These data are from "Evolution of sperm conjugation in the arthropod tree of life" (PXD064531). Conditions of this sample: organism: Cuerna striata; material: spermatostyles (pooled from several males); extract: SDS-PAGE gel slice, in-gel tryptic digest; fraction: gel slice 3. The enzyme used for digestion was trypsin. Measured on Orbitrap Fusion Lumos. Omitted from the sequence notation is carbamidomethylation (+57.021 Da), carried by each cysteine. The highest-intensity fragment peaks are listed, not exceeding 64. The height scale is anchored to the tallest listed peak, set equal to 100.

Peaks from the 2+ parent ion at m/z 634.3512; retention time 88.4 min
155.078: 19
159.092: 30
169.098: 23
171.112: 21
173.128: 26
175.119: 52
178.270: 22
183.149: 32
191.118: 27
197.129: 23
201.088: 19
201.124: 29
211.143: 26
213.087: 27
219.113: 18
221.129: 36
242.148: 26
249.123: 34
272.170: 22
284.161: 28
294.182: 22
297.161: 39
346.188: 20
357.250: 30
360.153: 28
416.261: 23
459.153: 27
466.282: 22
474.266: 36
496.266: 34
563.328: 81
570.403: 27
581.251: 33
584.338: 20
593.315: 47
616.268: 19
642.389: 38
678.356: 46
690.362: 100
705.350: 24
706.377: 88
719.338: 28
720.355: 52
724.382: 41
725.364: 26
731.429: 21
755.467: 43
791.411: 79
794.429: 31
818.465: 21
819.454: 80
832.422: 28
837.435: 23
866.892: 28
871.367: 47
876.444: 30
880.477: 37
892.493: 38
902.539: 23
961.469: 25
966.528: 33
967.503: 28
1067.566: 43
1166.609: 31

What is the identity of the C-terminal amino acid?
K (lysine).

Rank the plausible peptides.
  LSTFLTTM[+15.9949]PLK - 99%

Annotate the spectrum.
a2 = 173.13, b2 = 201.12, b3-H2O = 284.16, y3 = 357.25, y6 = 706.38, y7-CH4SO = 755.47, y7 = 819.45, y8 = 966.53, y9 = 1067.57

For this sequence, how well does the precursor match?
Expected m/z 634.3520; deviation -1.2 ppm.

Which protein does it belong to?
CFA20 domain-containing protein (g.18746, A0A1B6FQH4, Cuerna arida), residues 85 to 95.

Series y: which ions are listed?
y3, y6, y7, y8 and y9.

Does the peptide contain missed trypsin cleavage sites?
Missed cleavages: none.